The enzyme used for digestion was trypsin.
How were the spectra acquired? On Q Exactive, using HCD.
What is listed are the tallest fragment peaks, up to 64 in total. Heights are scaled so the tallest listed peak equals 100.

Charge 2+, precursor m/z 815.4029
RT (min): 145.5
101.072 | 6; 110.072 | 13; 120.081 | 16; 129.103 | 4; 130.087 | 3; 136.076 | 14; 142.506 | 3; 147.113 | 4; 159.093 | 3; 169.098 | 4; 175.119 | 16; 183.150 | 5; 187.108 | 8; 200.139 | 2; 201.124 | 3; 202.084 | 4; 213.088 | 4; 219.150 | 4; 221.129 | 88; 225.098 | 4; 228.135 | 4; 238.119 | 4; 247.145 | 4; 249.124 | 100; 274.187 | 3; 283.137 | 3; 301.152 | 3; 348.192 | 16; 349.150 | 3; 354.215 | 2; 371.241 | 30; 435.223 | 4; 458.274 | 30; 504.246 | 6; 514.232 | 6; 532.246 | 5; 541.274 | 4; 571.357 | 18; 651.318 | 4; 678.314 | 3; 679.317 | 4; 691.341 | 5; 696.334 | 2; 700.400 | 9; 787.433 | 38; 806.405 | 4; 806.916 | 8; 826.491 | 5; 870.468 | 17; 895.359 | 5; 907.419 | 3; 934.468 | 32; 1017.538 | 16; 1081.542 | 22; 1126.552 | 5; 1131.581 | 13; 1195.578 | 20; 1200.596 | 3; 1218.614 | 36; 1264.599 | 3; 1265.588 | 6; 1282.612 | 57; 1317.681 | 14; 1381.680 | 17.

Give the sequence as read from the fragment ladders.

The precursor has m/z 815.4029 and charge 2+, which gives a neutral mass of 1628.791 Da.

y ions read from the C-terminal end; the starting point is water plus a proton (19.018):
y1 175.119: +156.101 = R
y2 274.187: +99.068 = V
y3 371.241: +97.054 = P
y4 458.274: +87.033 = S
y5 571.357: +113.083 = L/I
y6 700.400: +129.043 = E
y7 787.433: +87.033 = S
y8 934.468: +147.035 = M(+15.99)
y9 1081.542: +147.074 = F
y10 1195.578: +114.036 = N
y11 1282.612: +87.034 = S
y12 1381.680: +99.068 = V
Going from the last y ion to the whole peptide (MH+): 248.12 = perhaps F + T (order unknown)

b ions in order from the N-terminus, measured from a proton (1.007):
b2 249.124: +248.117 = perhaps F + T (order unknown)
b3 348.192: +99.068 = V
b4 435.223: +87.031 = S
b6 696.334: +261.111 = perhaps F + N (order unknown)

Combined: <gap 248.117>VSNFM(ox)SELSPVR. These steps give only the mass of each gap. L = Leu or Ile.

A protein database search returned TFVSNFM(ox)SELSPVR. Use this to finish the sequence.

248.117: TF, 248.116 by calculation
Its calculated mass is 1628.787 Da, and the precursor gives 1628.791.

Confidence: very strong
Annotated peaks:
175.12,y1
274.19,y2
371.24,y3
458.27,y4
571.36,y5
700.40,y6
787.43,y7
934.47,y8
1081.54,y9
541.27,y9++
1195.58,y10
1282.61,y11
1381.68,y12
691.34,y12++
249.12,b2
348.19,b3
435.22,b4
696.33,b6
354.22,y3-NH3
870.47,y8-CH4SO
1017.54,y9-CH4SO
1131.58,y10-CH4SO
1218.61,y11-CH4SO
1264.60,y11-H2O
1265.59,y11-NH3
1317.68,y12-CH4SO
532.25,b5-NH3
221.13,a2
169.10,int VS-H2O
187.11,int VS
201.12,int LS
202.08,int SN
219.15,int FV-CO
247.15,int FV
301.15,int VSN
349.15,int SNF
120.08,imm F